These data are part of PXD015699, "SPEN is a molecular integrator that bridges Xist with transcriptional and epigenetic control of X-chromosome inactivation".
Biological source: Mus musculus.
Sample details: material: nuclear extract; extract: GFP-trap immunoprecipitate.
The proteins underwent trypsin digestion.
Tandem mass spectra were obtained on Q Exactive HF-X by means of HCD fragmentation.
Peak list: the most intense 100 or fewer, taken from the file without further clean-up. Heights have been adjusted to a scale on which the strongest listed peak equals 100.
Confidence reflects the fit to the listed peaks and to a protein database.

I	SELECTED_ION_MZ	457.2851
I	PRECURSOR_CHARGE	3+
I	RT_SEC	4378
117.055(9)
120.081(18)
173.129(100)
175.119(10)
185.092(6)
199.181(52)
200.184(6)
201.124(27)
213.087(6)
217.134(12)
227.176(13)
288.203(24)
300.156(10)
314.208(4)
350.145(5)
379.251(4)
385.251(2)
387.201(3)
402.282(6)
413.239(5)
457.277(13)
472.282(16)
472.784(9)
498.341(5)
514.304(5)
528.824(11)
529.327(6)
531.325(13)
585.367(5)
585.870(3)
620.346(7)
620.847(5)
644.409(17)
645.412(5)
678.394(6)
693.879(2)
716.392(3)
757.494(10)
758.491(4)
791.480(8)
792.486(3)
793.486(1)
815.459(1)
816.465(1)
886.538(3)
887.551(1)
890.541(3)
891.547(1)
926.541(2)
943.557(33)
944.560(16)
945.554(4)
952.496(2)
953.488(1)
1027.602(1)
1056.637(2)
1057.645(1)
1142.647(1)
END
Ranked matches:
#1 SILIGEILEKVR	99%
Molecular formula: C62H112N16O18 | Calculated monoisotopic mass: 1368.8341 Da | Share of listed intensity explained: 59% | Bond coverage: 9 of 11 | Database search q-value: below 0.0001 | Protein match: mRNA cap guanine-N(7) methyltransferase (Rnmt, Q9D0L8) | Location: 170-181 | Protein's organism: Mus musculus
Peak annotations:
y1	175.119
y3	402.282
y4	531.325
y5	644.409
y6	757.494
y6++	379.251
y7	886.538
y8	943.557
y8++	472.282
y9	1056.637
y9++	528.824
y10++	585.367
b2	201.124
b3	314.208
y4-NH3	514.304
a2	173.129
internal IGE	300.156
internal LIGE	413.239
y8++ isotope	472.784
y9++ isotope	529.327
y10++ isotope	585.870
y5 isotope	645.412
y6 isotope	758.491
y8 isotope	944.560
y9 isotope	1057.645
Probable co-eluting peptide: LLDPFPDHVIFKDLR/4 at m/z 457.01, with b2 227.176, y2 288.203, y5 678.394, y6 791.480, y7 890.541, y8 1027.602